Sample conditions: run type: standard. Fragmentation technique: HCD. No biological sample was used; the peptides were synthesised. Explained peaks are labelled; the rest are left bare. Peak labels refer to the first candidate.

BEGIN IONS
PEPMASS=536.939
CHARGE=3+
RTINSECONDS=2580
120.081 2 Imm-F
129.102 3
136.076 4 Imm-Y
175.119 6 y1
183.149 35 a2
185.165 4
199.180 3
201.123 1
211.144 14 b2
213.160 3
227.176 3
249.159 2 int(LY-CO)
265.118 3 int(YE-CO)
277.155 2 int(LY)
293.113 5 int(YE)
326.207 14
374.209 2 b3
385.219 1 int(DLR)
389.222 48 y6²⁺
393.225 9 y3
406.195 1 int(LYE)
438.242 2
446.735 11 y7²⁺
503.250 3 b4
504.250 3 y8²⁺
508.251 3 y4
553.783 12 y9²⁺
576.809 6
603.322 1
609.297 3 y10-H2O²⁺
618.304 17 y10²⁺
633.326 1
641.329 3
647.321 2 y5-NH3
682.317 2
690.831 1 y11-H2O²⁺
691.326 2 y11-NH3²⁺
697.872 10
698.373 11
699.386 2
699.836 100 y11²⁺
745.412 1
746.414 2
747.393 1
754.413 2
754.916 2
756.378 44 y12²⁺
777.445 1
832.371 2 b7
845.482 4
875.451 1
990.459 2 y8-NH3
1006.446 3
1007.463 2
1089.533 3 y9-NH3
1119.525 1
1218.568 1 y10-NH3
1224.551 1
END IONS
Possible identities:
  PLYEVDDLRDAFR - secure
Formula: C72H109N19O23
Share of listed intensity explained: 79%
Order not shown by the fragments: L8-R9, A11-F12